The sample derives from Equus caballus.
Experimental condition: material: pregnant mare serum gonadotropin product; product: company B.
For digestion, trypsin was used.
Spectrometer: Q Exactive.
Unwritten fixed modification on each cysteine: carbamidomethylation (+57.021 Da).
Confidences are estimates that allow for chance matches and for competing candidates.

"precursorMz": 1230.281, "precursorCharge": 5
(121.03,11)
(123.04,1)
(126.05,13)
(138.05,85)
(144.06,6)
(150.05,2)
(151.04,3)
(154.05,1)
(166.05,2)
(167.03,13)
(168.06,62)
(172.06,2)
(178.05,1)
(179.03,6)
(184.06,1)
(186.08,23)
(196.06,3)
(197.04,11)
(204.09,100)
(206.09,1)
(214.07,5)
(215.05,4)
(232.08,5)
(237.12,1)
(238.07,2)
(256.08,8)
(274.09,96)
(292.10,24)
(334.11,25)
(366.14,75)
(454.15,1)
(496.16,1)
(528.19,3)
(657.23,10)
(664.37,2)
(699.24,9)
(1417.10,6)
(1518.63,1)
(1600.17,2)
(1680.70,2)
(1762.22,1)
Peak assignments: no ion series assigned
Putative peptide: no peptide assigned